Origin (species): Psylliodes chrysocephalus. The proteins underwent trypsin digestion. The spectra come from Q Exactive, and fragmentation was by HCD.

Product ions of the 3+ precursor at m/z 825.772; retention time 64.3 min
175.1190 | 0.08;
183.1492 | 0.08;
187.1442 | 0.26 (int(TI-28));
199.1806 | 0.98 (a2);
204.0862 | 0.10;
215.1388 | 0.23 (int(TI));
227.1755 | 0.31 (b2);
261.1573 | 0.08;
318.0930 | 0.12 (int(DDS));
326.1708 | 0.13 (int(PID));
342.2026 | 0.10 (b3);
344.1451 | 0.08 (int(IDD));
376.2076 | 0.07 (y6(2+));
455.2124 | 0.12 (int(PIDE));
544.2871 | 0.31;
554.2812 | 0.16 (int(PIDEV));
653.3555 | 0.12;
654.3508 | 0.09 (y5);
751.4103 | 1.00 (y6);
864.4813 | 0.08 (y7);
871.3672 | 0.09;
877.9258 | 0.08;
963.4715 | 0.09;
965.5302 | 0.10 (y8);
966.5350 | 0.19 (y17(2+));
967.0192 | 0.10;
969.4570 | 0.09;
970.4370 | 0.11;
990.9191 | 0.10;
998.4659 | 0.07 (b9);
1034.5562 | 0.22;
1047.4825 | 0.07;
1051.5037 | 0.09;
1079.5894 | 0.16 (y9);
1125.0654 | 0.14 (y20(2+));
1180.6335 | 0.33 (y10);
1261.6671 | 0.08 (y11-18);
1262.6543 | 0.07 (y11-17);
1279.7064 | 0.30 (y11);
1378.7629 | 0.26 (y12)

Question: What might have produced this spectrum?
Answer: LIDDSPIDEVVVTNTIPHELQK 99%

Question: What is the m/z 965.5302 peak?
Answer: That's y8 at m/z 965.5302, in other words the last 8 residues (TIPHELQK), charge 1+.

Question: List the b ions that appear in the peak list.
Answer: b2, b3 and b9.

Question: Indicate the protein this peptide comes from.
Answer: Ribose-phosphate pyrophosphokinase N-terminal domain-containing protein (PSYICH_LOCUS2055, A0A9P0G341), residues 295 to 316.

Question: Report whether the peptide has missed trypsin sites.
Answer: Missed cleavages: none.